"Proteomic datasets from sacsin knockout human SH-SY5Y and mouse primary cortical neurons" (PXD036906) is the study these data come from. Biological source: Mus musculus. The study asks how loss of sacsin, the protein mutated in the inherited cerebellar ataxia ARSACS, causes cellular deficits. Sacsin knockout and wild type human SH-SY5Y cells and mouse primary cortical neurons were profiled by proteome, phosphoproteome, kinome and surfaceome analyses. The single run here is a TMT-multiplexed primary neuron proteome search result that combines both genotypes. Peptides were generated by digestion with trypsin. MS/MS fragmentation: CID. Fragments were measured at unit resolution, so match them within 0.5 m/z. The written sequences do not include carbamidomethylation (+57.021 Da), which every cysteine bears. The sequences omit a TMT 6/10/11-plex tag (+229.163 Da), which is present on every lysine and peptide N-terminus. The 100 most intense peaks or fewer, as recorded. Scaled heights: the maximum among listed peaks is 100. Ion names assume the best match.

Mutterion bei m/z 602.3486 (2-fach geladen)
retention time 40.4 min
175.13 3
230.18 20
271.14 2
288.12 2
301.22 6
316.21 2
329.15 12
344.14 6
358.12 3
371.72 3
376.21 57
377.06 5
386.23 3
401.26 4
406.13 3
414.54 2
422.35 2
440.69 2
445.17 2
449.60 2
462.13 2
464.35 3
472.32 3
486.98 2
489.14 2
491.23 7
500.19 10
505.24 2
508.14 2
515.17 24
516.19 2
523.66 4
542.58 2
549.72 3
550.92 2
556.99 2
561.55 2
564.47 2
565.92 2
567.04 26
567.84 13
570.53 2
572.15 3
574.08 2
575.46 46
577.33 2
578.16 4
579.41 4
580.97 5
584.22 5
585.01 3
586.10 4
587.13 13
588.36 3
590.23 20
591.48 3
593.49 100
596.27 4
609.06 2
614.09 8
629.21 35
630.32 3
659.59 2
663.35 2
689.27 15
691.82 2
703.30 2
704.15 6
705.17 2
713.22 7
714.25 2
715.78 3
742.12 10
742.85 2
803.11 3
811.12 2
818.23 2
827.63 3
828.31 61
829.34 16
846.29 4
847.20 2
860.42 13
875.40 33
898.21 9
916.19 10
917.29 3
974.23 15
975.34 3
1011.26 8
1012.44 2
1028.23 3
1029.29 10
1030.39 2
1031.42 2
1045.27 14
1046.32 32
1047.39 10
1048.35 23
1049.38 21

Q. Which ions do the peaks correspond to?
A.
175.13  y1
288.12  y2
316.21  a1
344.14  b1
358.12  y3-NH3
401.26  b2
472.32  a3
500.19  b3
575.46  y5
593.49  precursor-H2O++
629.21  b4
630.32  b4 13C
742.12  b5
860.42  y8
898.21  b7-H2O
916.19  b7
917.29  b7 13C
1029.29  b8
1030.39  b8 13C

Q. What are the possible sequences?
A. NGVELSSLR
Confidence in the match: almost certain

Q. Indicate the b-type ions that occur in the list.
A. b1, b2, b3, b4, b5, b7 and b8.

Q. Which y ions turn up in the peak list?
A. y1, y2, y5 and y8.

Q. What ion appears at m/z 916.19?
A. m/z 916.19: b7, the first 7 residues (NGVELSS), charge 1+.